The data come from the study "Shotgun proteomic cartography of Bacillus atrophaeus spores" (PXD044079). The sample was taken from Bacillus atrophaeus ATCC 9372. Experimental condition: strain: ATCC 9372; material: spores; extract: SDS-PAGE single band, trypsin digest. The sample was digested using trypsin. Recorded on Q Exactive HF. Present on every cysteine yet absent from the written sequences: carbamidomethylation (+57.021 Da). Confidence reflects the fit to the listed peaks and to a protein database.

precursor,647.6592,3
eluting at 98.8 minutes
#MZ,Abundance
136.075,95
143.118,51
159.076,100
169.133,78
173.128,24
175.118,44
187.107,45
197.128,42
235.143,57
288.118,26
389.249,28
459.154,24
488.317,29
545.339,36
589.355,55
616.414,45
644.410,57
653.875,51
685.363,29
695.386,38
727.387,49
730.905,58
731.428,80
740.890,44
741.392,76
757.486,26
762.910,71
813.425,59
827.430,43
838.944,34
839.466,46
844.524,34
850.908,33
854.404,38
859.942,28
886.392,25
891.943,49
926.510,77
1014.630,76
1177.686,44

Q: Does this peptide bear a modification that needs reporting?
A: Yes, the peptide bears oxidation on M6.

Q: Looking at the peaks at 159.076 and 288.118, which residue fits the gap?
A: That is a gap of 129.042, so it matches glutamate (E) (residue mass 129.043).

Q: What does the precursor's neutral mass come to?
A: It is 1939.956 Da, since (m/z − 1.00728) × 3 gives that value.

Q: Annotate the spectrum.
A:
- 136.075: imm Y
- 159.076: b2
- 175.118: y1
- 288.118: b3
- 389.249: y3
- 488.317: y4
- 589.355: y10 2+
- 616.414: y5
- 653.875: y11 2+
- 695.386: y12-CH4SO 2+
- 727.387: y12 2+
- 730.905: y13-CH4SO 2+
- 762.910: y13 2+
- 827.430: y14 2+
- 844.524: y7
- 891.943: y15 2+
- 1014.630: y9
- 1177.686: y10

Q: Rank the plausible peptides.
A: SAEEAM[Oxidation]EYGLIDKVLTR, confident

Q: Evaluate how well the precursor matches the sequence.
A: Theory gives m/z 647.6593; the error is then -0.2 ppm.